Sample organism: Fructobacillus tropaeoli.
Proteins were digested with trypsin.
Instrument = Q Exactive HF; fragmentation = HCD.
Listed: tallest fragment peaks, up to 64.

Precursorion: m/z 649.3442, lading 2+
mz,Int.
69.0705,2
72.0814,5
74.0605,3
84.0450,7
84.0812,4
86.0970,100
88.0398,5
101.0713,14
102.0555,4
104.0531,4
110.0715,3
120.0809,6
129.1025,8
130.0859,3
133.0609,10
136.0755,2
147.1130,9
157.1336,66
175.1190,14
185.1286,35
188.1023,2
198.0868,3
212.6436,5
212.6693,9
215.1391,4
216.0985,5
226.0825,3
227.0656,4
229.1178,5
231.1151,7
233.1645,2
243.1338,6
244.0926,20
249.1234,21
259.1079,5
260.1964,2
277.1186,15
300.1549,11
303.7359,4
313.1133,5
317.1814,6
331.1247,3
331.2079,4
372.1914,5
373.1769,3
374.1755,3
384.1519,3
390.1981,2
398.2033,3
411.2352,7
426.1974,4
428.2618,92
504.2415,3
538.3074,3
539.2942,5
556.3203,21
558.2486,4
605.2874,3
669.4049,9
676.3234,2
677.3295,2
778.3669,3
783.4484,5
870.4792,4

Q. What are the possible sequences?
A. ALDQSNIQPGVR
P(correct): 99%

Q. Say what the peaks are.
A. y1 +R (175.1190), y3 +GV (331.2079), y4 +P (428.2618), y5 +Q (556.3203), y6 +I (669.4049), y7 +N (783.4484), y8 +S (870.4792), b2 +AL (185.1286), b3 +D (300.1549), y4-NH3 (411.2352), y5-NH3 (539.2942), a2 (157.1336), int. QS-CO (188.1023), int. QS-H2O (198.0868), int. QS (216.0985), int. LD (229.1178), int. DQ (244.0926), int. DQS-H2O (313.1133), int. DQS (331.1247), V immonium (72.0814), Q-NH3 immonium (84.0450), L/I immonium (86.0970), D immonium (88.0398), Q immonium (101.0713)
Further peaks fit a co-eluting peptide: EFIETATNQDK (2+, m/z 648.31): y1 (147.1130), b2 (277.1186), y3 (390.1981), y4 (504.2415), y5 (605.2874), y6 (676.3234)